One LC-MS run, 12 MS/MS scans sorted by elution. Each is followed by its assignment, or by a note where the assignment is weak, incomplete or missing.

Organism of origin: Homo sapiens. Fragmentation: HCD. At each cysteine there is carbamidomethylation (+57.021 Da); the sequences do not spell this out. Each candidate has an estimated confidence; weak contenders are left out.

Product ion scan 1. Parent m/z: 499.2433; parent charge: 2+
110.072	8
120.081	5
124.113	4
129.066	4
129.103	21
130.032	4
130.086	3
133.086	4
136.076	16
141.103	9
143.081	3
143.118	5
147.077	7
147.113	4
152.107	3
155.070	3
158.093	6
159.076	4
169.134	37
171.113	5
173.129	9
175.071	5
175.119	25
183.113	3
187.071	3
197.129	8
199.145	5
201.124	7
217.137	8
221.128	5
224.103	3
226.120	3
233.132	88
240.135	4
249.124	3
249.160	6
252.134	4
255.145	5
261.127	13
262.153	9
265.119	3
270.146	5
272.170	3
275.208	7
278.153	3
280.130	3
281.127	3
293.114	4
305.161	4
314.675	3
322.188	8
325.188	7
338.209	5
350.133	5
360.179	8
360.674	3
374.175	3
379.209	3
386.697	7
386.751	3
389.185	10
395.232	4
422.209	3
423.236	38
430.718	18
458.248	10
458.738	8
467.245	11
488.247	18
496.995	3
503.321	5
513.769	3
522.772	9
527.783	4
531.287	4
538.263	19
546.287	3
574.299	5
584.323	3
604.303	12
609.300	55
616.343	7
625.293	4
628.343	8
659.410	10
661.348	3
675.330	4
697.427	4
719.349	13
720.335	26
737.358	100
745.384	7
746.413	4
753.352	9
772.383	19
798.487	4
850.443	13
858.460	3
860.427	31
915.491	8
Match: M(+15.99)IQADTFR
Confidence in the match: 0.99
Other contenders: none in contention
Explained intensity: 48%; Protein's organism: Homo sapiens; Precursor neutral mass: 996.472 Da; Residues the ladder does not order: none
What each peak is:
737.36	y6
233.13	a2
609.30	y5
423.24	y3
720.34	y6-NH3
175.12	y1
538.26	y4
850.44	y7
719.35	y6-H2O
261.13	b2
467.25	precursor-CH4SO 2+
389.19	b3
197.13	b2-CH4SO
322.19	y2
360.18	y6-H2O 2+
325.19	b3-CH4SO
158.09	y1-NH3
221.13	int TF-CO
120.08	imm(F)
305.16	y2-NH3
159.08	int AD-CO
249.12	int TF
187.07	int AD

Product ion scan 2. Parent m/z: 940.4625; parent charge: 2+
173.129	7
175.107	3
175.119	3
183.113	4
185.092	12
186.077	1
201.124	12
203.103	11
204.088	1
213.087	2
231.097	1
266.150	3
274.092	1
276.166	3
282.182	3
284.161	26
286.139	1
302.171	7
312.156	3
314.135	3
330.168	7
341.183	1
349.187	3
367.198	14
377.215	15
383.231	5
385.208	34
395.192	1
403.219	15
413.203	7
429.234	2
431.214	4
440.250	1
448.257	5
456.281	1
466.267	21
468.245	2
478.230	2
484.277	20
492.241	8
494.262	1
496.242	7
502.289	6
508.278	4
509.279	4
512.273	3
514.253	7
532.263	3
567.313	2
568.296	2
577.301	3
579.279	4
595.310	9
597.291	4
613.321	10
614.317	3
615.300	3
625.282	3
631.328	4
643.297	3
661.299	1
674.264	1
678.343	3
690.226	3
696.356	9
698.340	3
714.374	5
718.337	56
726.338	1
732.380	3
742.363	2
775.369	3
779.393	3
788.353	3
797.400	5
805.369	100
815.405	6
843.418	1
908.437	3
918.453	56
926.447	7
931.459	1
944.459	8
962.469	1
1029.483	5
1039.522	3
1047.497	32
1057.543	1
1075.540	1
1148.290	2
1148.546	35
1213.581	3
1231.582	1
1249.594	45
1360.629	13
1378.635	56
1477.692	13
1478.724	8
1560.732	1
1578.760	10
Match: TTVTVETTEISPEDTTR
Confidence in the match: 0.99
Other contenders: none in contention
Explained intensity: 76%; Protein's organism: Homo sapiens; Precursor neutral mass: 1878.910 Da; Residues the ladder does not order: P12-E13
What each peak is:
805.37	y7
1378.64	y12
918.45	y8
718.34	y6
1249.59	y11
1148.55	y10
385.21	b4-H2O
1047.50	y9
284.16	b3-H2O
484.28	b5-H2O
403.22	b4
377.22	y3
1360.63	y12-H2O
1477.69	y13
201.12	int TV
185.09	b2-H2O
203.10	b2
613.32	b6-H2O
1578.76	y14
492.24	y4
944.46	b9-H2O
302.17	b3
330.17	int TVE
173.13	int TV-CO
502.29	b5
714.37	b7-H2O
1029.48	y9-H2O
631.33	b6
431.21	int TVET
183.11	int TV-H2O
175.12	y1
314.14	int SPE
276.17	y2
312.16	int TVE-H2O
175.11	a2
732.38	b7
213.09	int ET-H2O
429.23	int VTVE
1231.58	y11-H2O
1560.73	y14-H2O
962.47	b9
931.46	precursor-H2O 2+
231.10	int ET
1057.54	b10-H2O

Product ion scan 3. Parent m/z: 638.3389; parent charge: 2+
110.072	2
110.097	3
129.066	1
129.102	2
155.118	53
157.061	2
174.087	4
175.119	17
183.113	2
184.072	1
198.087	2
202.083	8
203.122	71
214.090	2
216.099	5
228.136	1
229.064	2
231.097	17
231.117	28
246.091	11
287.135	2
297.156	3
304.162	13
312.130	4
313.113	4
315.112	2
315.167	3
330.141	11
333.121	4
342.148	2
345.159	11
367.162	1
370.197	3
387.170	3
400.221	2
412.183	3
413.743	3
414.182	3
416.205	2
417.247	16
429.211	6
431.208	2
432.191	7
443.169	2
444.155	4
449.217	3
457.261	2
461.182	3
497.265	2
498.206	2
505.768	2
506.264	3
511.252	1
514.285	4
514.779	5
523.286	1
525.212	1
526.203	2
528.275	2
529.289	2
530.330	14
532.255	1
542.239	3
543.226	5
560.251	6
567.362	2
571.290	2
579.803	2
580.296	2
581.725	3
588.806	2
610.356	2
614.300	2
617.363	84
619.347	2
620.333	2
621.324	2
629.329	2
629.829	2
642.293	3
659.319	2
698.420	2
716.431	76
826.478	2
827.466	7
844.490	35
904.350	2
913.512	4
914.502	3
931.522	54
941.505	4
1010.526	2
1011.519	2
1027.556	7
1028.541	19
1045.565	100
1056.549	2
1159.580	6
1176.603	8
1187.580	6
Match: VMNSQVSLIER
Confidence in the match: 0.99
Other contenders: none in contention
Explained intensity: 80%; Protein's organism: Homo sapiens; Precursor neutral mass: 1274.663 Da; Residues the ladder does not order: none
What each peak is:
1045.57	y9
617.36	y5
716.43	y6
203.12	a2
931.52	y8
844.49	y7
231.12	b2
1028.54	y9-NH3
175.12	y1
417.25	y3
530.33	y4
304.16	y2
330.14	int NSQ
246.09	int MN
345.16	b3
202.08	int NS
1176.60	y10
1027.56	y9-H2O
827.47	y7-NH3
432.19	b4
560.25	b5
1159.58	y10-NH3
429.21	int NSQV
216.10	int SQ
543.23	b5-NH3
312.13	int NSQ-H2O
514.29	y9-H2O 2+
174.09	int NS-CO
333.12	int MNS
913.51	y8-H2O
461.18	int MNSQ
914.50	y8-NH3
315.17	int SQV
297.16	int SQV-H2O
413.74	y7-H2O 2+
542.24	b5-H2O
642.29	b6-NH3
414.18	b4-H2O
315.11	int MNS-H2O
457.26	y8-H2O 2+
629.83	precursor-NH3 2+
287.14	y2-NH3
198.09	int SQ-H2O
826.48	y7-H2O
579.80	y10-H2O 2+
698.42	y6-H2O
580.30	y10-NH3 2+
588.81	y10 2+
400.22	y3-NH3
659.32	b6
523.29	y9 2+
228.14	int QV
184.07	int NS-H2O
532.26	a5

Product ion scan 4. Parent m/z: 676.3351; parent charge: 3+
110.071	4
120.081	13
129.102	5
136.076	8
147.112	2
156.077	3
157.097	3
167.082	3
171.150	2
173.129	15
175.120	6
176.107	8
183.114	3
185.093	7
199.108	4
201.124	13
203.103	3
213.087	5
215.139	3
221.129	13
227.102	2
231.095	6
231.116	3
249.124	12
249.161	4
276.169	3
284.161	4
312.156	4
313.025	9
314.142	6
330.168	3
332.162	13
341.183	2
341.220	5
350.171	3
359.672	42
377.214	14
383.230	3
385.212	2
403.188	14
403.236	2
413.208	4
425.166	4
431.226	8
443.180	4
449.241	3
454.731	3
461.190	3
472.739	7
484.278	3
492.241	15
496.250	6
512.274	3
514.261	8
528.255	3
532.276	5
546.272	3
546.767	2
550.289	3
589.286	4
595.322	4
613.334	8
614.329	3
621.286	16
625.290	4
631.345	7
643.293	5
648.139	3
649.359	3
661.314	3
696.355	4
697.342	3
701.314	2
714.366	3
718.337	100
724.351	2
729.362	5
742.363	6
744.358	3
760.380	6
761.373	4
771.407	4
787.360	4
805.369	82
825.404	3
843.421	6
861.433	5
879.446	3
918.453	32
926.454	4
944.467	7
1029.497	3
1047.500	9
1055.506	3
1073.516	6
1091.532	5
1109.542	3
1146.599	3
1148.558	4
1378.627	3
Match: FTTVTVETTEISPEDTTR
Confidence in the match: 0.99
Other contenders: none in contention
Explained intensity: 70%; Protein's organism: Homo sapiens; Precursor neutral mass: 2025.983 Da; Residues the ladder does not order: F1-T2, E7-T8
What each peak is:
718.34	y6
805.37	y7
359.67	y6 2+
918.45	y8
621.29	y5
492.24	y4
173.13	int TV-CO
403.19	y7 2+
377.21	y3
201.12	int TV
221.13	a2
332.16	b3-H2O
120.08	imm(F)
249.12	b2
1047.50	y9
431.23	b4-H2O
185.09	int SP
631.35	b6-H2O
175.12	y1
760.38	b7-H2O
532.28	b5-H2O
1091.53	b10-H2O
861.43	b8-H2O
1148.56	y10
199.11	int PE-CO
787.36	y7-H2O
443.18	int PEDT
312.16	int TVE-H2O
157.10	int SP-CO
1029.50	y9-H2O
449.24	b4
1109.54	b10
276.17	y2
550.29	b5
203.10	int TT
879.45	b8
330.17	int TVE
350.17	b3
183.11	int TV-H2O
1378.63	y12
649.36	b6
231.12	b2-H2O
167.08	int SP-H2O
461.19	int ETTE
227.10	int PE
701.31	y6-NH3

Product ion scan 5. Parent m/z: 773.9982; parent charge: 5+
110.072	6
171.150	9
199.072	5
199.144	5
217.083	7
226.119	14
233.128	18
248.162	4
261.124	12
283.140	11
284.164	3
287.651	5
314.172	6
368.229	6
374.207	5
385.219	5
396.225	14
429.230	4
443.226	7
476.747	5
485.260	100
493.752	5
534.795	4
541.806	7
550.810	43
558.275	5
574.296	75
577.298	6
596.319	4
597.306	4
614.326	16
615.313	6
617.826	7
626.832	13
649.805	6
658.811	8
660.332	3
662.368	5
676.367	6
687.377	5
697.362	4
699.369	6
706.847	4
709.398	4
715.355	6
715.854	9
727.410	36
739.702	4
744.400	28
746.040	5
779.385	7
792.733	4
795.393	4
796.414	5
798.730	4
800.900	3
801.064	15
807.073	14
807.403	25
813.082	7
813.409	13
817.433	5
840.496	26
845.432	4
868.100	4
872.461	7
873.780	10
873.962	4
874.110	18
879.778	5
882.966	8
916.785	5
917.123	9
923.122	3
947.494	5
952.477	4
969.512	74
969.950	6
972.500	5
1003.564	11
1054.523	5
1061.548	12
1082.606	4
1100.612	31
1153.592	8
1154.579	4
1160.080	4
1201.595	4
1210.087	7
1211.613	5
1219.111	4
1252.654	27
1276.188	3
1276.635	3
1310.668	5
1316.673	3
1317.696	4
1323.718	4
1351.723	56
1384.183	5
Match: KPAHGAHWTENSLGNSLHPTVTTISEPYIIQTHTK
Confidence in the match: 0.99
Other contenders: none in contention
Explained intensity: 27%; Protein's organism: Homo sapiens; Precursor neutral mass: 3864.955 Da; Residues the ladder does not order: K1-H7, N11-S12, G14-T22, Q31-T32, T34-K35
What each peak is:
550.81	y9 2+
727.41	y6
1100.61	y9
840.50	y7
614.33	y5
1003.56	y8
715.85	b13 2+ 13C
658.81	b12 2+
541.81	y9-H2O 2+
443.23	b8 2+
779.39	b22 3+
813.08	b23 3+
1210.09	b23-H2O 2+
699.37	b7
110.07	imm(H)
715.36	b13 2+
649.81	b12-H2O 2+
879.78	b25 3+
385.22	y3
493.75	b9 2+
558.28	b10 2+
374.21	int PYI
706.85	b13-NH3 2+
248.16	y2
1082.61	y9-H2O
709.40	y6-H2O
1219.11	b23 2+
597.31	y5-NH3
596.32	y5-H2O
1160.08	b22-NH3 2+
1316.67	y11

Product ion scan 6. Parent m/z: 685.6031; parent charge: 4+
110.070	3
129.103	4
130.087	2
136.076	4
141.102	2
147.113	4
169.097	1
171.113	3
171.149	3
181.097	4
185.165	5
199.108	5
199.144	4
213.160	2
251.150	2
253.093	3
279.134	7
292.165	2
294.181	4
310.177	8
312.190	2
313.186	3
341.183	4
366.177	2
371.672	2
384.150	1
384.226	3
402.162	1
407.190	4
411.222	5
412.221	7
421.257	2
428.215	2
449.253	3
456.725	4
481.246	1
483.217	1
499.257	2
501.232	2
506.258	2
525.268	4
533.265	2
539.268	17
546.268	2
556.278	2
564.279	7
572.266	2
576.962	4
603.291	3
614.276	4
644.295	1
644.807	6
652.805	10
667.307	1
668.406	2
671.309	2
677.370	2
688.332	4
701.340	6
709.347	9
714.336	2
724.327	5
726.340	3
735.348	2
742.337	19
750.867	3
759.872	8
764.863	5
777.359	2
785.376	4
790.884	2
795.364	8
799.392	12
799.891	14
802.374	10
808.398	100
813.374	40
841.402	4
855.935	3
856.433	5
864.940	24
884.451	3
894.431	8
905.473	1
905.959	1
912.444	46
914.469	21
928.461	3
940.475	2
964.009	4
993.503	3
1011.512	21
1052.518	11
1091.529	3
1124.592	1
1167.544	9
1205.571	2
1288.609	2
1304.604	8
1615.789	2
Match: APSGVSGEGAVVLPTIHDHINYNTYK
Confidence in the match: 0.75
Other contenders: PASGVSGEGAVVLPTIHDHINYNTYK (confidence 0.25)
Precursor neutral mass: 2738.383 Da
What each peak is under the best match:
808.40	y13 2+
912.44	b11
813.37	b10
864.94	y14 2+
914.47	y15 2+
1011.51	b12
742.34	b9
539.27	y13 3+
799.89	y13-NH3 2+
799.39	y13-H2O 2+
1052.52	y8
652.81	y10 2+
802.37	y6
709.35	y11 2+
1167.54	y9
759.87	y12 2+
795.36	b10-H2O
1304.60	y10
310.18	y2
894.43	b11-H2O
564.28	int PTIHD
412.22	b5
701.34	int PTIHDH
185.17	int VL-CO
856.43	y14-NH3 2+
724.33	b9-H2O
411.22	y3
199.11	int PT
129.10	y1-H2O
785.38	a10
147.11	y1
136.08	imm(Y)
341.18	int PSGV
181.10	int PT-H2O
294.18	int LPT-H2O
525.27	y4
688.33	y5
964.01	y16 2+
199.14	int VV
576.96	y14 3+
253.09	int HD
993.50	b12-H2O
449.25	int PTIH
750.87	y12-H2O 2+
110.07	imm(H)
884.45	a11
855.94	y14-H2O 2+
171.15	int VV-CO
384.23	a5
171.11	int AV
312.19	int LPT
130.09	y1-NH3
671.31	y5-NH3
428.22	int PSGVS
213.16	int VL
141.10	a2
1615.79	y13
292.17	y2-H2O
251.15	int IH
499.26	b6
366.18	int IHD
556.28	b7
1124.59	b13
169.10	b2
905.47	y15-H2O 2+
644.30	y10-NH3 2+
667.31	b8-H2O
481.25	b6-H2O
905.96	y15-NH3 2+

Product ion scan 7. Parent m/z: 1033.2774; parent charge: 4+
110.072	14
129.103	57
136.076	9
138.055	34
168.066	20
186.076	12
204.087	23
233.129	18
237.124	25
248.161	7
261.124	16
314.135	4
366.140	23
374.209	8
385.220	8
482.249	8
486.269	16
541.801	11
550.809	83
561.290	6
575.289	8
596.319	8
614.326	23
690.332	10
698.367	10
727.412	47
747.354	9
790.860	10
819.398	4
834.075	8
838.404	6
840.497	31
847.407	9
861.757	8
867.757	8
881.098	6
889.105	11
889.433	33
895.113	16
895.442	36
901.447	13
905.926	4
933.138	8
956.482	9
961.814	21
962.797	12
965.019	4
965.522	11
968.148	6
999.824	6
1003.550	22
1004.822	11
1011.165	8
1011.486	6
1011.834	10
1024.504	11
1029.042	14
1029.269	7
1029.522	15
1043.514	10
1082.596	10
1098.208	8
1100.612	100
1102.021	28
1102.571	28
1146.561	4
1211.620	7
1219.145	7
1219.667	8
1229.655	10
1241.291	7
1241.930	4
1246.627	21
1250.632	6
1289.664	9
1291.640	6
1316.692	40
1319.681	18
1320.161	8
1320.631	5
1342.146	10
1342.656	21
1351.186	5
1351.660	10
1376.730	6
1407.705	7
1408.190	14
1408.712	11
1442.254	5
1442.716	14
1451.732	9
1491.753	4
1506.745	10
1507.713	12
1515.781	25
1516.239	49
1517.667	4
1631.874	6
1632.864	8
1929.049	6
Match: TYKPAHGAHWTENSLGNSLHPTVTTISEPYIIQTHTK
Confidence in the match: 0.99
Other contenders: none in contention
Explained intensity: 52%; Protein's organism: Homo sapiens; Precursor neutral mass: 4129.080 Da; Residues the ladder does not order: T1-K3, P4-H6, G7-H9, T11-E12, G16-H20, P21-V23, T36-K37
What each peak is:
1100.61	y9
550.81	y9 2+
129.10	y1-H2O
727.41	y6
1316.69	y11
840.50	y7
237.12	a2
614.33	y5
1003.55	y8
1246.63	y34 3+
1342.66	b25-NH3 2+
233.13	int PY-CO
486.27	y4
261.12	int PY
1442.72	b27-NH3 2+
110.07	imm(H)
1024.50	b19-NH3 2+
541.80	y9-H2O 2+
1506.75	b28-H2O 2+
698.37	b6
1082.60	y9-H2O
790.86	b14 2+
690.33	b12 2+
1229.66	y10
1342.15	b25-H2O 2+
747.35	b13 2+
847.41	b15 2+
136.08	imm(Y)
385.22	y3
575.29	b10 2+
596.32	y5-H2O
374.21	int PYI
482.25	b9 2+
1632.86	y14 13C
248.16	y2
1407.71	b26 2+
1219.15	y22 2+
1929.05	y17
1631.87	y14
1291.64	b24-H2O 2+
838.40	b15-H2O 2+
1351.19	b25 2+
314.14	int SEP
965.02	y17 2+

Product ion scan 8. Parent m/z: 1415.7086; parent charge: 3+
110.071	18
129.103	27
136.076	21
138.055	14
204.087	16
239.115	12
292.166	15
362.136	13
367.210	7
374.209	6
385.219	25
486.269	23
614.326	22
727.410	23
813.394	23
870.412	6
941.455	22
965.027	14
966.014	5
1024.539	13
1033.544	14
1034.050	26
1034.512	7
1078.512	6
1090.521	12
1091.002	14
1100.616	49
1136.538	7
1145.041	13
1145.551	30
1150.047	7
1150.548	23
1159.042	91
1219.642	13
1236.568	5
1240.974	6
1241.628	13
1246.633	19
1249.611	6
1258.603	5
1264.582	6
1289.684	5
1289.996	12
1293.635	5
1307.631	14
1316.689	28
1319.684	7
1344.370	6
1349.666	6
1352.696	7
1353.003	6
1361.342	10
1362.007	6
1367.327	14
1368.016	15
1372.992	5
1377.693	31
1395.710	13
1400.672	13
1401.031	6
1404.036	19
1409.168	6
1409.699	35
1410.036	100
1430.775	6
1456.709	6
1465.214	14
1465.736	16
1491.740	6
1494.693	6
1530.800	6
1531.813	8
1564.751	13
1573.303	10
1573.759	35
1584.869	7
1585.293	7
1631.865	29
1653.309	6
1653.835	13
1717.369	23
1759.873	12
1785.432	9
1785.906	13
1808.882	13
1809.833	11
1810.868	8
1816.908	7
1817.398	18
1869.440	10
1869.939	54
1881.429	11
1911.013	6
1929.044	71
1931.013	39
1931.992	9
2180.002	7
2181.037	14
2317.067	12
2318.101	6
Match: N(+0.98)TYKPAHGAHWTENSLGNSLHPTVTTISEPYIIQTHTK
Confidence in the match: 0.90
Other contenders: none in contention
Explained intensity: 56%; Protein's organism: Homo sapiens; Precursor neutral mass: 4244.104 Da; Residues the ladder does not order: N1-K4, P5-H7, T12-E13, N14-L20, P22-V24, T26-I27, S28-E29, P30-I32, H36-K38
What each peak is:
1410.04	precursor-NH3 3+
1159.04	b21 2+
1929.04	y17
1100.62	y9
1409.70	precursor-H2O 3+
1631.87	y14
1316.69	y11
129.10	y1-H2O
1034.05	y18 2+ 13C
385.22	y3
1150.55	b21-NH3 2+
486.27	y4
727.41	y6
813.39	b7
614.33	y5
941.46	b9
136.08	imm(Y)
110.07	imm(H)
292.17	int YK
1033.54	y18 2+
1465.21	b27 2+
1307.63	b24 2+
965.03	y17 2+
1564.75	b29-NH3 2+
1024.54	y18-H2O 2+
362.14	b3-H2O
1090.52	b20 2+
1759.87	b32 2+
239.12	int TH
2317.07	b21
1869.44	y34 2+
1531.81	y13 13C
367.21	y3-H2O
2180.00	b20
1150.05	b21-H2O 2+
1494.69	b13
1078.51	b10
1264.58	b11
1911.01	y17-H2O
870.41	b8
1530.80	y13
374.21	int PYI
1456.71	b27-NH3 2+

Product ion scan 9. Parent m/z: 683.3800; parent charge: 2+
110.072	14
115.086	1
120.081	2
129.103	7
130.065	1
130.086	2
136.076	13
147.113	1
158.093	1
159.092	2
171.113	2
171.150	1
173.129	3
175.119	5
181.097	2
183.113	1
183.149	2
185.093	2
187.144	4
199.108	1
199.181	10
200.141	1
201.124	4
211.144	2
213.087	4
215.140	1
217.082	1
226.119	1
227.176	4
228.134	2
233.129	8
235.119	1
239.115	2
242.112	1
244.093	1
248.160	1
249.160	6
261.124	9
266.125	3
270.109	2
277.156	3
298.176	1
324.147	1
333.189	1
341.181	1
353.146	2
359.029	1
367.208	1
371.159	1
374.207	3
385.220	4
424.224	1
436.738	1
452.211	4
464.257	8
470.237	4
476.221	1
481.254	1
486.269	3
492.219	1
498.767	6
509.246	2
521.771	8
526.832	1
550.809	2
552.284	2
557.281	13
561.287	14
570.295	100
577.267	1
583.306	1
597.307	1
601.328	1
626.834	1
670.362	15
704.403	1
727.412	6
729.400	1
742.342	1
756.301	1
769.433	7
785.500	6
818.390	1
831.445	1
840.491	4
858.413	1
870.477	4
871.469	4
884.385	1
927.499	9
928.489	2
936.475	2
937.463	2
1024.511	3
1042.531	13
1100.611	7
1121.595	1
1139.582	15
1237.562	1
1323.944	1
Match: LLPN(+0.98)GTVLSHASR
Confidence in the match: 0.99
Other contenders: none in contention
Explained intensity: 61%; Protein's organism: Homo sapiens; Precursor neutral mass: 1364.745 Da; Residues the ladder does not order: S9-H10, A11-S12
What each peak is:
570.30	y11 2+
1139.58	y11
670.36	y6
561.29	y11-H2O 2+
110.07	imm(H)
557.28	y5
1042.53	y10
199.18	a2
927.50	y9
464.26	y9 2+
521.77	y10 2+
769.43	y7
175.12	y1
227.18	b2
385.22	y7 2+
213.09	int PN(+0.98)
201.12	int TV
870.48	y8
1024.51	y10-H2O
173.13	int TV-CO
211.14	int LP
185.09	int PN(+0.98)-CO
270.11	int PN(+0.98)G
183.15	int LP-CO
158.09	y1-NH3
371.16	int PN(+0.98)GT
626.83	y12 2+
333.19	y3
583.31	int PN(+0.98)GTVL
183.11	int TV-H2O

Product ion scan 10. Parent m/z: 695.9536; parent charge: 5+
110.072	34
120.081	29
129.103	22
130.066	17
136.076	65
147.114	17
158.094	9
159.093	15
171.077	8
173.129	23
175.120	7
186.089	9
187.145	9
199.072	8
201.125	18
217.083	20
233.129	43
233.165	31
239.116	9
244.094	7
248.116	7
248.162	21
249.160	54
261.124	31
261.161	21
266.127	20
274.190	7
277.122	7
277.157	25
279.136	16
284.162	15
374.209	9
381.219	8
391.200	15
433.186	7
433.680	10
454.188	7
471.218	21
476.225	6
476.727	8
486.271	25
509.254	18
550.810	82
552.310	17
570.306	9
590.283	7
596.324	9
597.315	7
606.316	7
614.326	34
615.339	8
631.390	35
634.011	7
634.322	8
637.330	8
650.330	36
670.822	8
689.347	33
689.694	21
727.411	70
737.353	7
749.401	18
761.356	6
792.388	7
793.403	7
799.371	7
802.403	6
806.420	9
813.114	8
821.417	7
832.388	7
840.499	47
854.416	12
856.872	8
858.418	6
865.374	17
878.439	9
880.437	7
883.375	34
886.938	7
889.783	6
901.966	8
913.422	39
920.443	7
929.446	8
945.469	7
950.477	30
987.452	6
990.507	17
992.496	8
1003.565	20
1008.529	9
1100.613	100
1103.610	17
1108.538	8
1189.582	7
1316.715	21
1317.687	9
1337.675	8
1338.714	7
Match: (+43.01)-GAHWTENSLGNSLHPTVTTISEPYIIQTHTK
Confidence in the match: 0.90
Other contenders: none in contention
Explained intensity: 37%; Protein's organism: Homo sapiens; Precursor neutral mass: 3474.732 Da; Residues the ladder does not order: G1-L9, G10-I20, T28-H29
What each peak is:
1100.61	y9
550.81	y9 2+
727.41	y6
136.08	imm(Y)
840.50	y7
650.33	y11-NH3 2+
110.07	imm(H)
614.33	y5
486.27	y4
129.10	y1-H2O
248.16	y2
1316.72	y11
1003.57	y8
147.11	y1
159.09	imm(W)
374.21	int PYI
596.32	y5-H2O
615.34	y10 2+
813.11	y22 3+
606.32	y10-H2O 2+

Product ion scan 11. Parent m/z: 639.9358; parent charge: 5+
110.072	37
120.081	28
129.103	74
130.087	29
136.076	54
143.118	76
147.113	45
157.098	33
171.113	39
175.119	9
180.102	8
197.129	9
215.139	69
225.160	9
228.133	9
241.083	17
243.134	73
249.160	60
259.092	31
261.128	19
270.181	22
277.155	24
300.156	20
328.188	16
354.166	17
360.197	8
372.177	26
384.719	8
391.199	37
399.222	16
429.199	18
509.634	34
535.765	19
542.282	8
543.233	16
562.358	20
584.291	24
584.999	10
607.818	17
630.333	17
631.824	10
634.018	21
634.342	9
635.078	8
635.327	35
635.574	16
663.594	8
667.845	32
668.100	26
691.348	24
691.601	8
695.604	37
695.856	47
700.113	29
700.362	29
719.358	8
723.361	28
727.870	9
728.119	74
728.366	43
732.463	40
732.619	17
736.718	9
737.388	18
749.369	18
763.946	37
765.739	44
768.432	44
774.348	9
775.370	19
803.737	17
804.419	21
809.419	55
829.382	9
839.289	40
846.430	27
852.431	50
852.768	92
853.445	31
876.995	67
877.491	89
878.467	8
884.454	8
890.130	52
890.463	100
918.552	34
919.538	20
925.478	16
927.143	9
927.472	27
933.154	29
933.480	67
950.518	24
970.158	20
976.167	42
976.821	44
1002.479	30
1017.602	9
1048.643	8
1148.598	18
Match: VGLEELEMSGNHFPEIRPGSFHGLSSLKK
Confidence in the match: 0.90
Other contenders: none in contention
Explained intensity: 40%; Protein's organism: Homo sapiens; Precursor neutral mass: 3194.643 Da; Residues the ladder does not order: V1-G2, S9-H12, P14-E15, I16-H22, G23-L24, S25-K28
What each peak is:
890.46	y24 3+ 13C
852.77	y23 3+ 13C
877.49	y16 2+ 13C
129.10	a2
877.00	y16 2+
809.42	y22 3+
890.13	y24 3+
852.43	y23 3+
147.11	y1
765.74	y21 3+
976.17	y26 3+
732.46	y7
763.95	y14 2+
110.07	imm(H)
509.63	y14 3+
157.10	b2
130.09	y1-NH3
933.15	y25 3+
120.08	imm(F)
372.18	int LEE
950.52	y17 2+
270.18	b3
634.02	y17 3+
562.36	y5
300.16	int GLE
429.20	int GLEE
354.17	int LEE-H2O
399.22	b4
585.00	y16 3+

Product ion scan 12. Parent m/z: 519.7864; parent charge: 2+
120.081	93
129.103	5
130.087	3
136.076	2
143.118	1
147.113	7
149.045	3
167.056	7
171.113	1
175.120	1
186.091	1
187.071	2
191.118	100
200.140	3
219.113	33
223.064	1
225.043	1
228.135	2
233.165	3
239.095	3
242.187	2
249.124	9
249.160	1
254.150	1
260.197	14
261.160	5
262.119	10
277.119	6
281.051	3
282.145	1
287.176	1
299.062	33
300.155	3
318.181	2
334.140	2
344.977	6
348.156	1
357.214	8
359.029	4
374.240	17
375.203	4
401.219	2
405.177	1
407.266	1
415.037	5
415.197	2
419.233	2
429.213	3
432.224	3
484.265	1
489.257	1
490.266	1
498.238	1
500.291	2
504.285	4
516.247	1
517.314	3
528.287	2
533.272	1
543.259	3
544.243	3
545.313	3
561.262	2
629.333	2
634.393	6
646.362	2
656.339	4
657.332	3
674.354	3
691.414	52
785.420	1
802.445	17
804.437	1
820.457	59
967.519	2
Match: AFEGLFNLK
Confidence in the match: 0.99
Other contenders: none in contention
Explained intensity: 79%; Protein's organism: Homo sapiens; Precursor neutral mass: 1037.558 Da; Residues the ladder does not order: none
What each peak is:
191.12	a2
120.08	imm(F)
820.46	y7
691.41	y6
219.11	b2
374.24	y3
802.45	y7-H2O
260.20	y2
262.12	int FN
249.12	int FE-CO
357.21	y3-NH3
147.11	y1
277.12	int FE
634.39	y5
261.16	y4 2+
129.10	y1-H2O
504.29	y4-NH3
375.20	int LFN
300.16	int EGL
432.22	int GLFN
130.09	y1-NH3
200.14	int NL-CO
334.14	int FEG
967.52	y8
187.07	int EG
242.19	y2-H2O
318.18	int GLF
228.14	int NL
171.11	int GL
348.16	b3
282.15	int EGL-H2O
143.12	int GL-CO
484.27	y8 2+
405.18	b4